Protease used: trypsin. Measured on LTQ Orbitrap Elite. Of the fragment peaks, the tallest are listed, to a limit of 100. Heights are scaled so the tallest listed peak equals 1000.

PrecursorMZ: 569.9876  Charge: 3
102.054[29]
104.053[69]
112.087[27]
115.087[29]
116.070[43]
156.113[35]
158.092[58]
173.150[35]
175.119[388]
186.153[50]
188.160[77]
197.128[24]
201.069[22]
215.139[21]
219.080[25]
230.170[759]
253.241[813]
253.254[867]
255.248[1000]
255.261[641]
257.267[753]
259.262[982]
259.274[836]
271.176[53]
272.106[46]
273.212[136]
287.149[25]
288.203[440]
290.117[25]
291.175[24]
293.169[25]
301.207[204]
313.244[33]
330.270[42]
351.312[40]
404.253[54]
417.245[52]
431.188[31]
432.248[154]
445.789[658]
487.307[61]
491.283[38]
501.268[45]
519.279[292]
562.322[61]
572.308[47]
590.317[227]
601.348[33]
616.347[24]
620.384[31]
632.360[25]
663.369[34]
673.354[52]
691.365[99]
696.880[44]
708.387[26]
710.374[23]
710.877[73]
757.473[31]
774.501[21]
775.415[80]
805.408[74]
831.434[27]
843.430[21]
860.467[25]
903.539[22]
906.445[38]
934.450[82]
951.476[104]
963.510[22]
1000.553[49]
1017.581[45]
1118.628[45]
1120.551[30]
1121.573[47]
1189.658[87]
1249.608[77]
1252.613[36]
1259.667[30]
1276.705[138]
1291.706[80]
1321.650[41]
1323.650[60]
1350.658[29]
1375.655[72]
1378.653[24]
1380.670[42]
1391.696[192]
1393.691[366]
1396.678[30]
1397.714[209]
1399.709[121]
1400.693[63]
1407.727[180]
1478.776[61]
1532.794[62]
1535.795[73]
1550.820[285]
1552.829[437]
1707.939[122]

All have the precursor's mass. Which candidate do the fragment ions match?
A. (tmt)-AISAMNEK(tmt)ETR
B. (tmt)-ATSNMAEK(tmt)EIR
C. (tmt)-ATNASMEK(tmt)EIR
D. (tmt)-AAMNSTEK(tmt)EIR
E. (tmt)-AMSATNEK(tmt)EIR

It is E, (tmt)-AMSATNEK(tmt)EIR. How many b and y ions does each candidate match? 3 for A, 11 for B, 11 for C, 11 for D and 17 for E.

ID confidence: 0.99
Ion assignments: y1 (175.119), y2 (288.203), y3 (417.245), y4 (774.501), y5 (903.539), y6 (1017.581), y7 (1118.628), y9 (1276.705), b1 (301.207), b2 (432.248), b3 (519.279), b4 (590.317), b5 (691.365), b6 (805.408), b7 (934.450), b8 (1291.706), b9(2+) (710.877), y1-17 (158.092), y2-17 (271.176), y4-17 (757.473), y6-17 (1000.553), y9-17 (1259.667), b3-18 (501.268), b4-18 (572.308), b5-18 (673.354), a1 (273.212), a2 (404.253), a3 (491.283), a4 (562.322), a5 (663.369), precursor (1707.939), MSA-18 internal (272.106), MSA internal (290.117), NEK(tmt) internal (601.348), EK(tmt)E internal (616.347), Imm-E (102.054), Imm-M (104.053), Imm-R-17 (112.087), tag ion (230.170)